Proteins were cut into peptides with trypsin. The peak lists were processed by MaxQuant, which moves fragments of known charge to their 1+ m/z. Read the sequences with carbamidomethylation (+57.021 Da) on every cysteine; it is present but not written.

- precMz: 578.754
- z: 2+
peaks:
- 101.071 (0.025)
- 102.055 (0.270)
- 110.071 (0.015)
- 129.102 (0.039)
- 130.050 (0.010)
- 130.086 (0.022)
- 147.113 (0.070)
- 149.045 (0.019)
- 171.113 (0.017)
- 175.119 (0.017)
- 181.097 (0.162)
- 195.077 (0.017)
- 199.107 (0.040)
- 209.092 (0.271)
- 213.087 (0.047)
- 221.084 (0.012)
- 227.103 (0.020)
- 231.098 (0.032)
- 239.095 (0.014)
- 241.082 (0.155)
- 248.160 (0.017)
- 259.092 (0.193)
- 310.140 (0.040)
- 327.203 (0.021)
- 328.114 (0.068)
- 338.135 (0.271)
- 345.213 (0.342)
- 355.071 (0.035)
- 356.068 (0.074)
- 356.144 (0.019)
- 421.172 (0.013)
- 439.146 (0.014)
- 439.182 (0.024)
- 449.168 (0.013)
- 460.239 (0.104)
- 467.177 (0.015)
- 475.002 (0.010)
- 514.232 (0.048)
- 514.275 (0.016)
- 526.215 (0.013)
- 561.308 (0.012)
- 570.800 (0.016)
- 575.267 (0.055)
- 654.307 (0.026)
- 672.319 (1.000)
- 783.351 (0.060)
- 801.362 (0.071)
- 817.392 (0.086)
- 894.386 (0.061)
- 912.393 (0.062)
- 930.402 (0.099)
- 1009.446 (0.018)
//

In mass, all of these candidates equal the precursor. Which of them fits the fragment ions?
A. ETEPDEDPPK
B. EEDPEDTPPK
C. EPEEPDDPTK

C, which is EPEEPDDPTK. A count of matched b and y ions gives 3 for A, 3 for B and 11 for C.

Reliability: confident, 99%
Explained peaks: 102.055 is a1; 129.102 is y1-H2O; 130.086 is y1-NH3; 147.113 is y1; 199.107 is a2; 209.092 is b2-H2O; 213.087 is int PD; 227.103 is b2; 231.098 is int EE-CO; 241.082 is int EE-H2O; 248.160 is y2; 259.092 is int EE; 327.203 is y3-H2O; 328.114 is int PDD; 338.135 is b3-H2O; 345.213 is y3; 356.144 is b3; 460.239 is y4; 467.177 is b4-H2O; 514.232 is y9 2+; 526.215 is int PDDPT; 575.267 is y5; 654.307 is y6-H2O; 672.319 is y6; 783.351 is y7-H2O; 801.362 is y7; 912.393 is y8-H2O; 930.402 is y8; 1009.446 is y9-H2O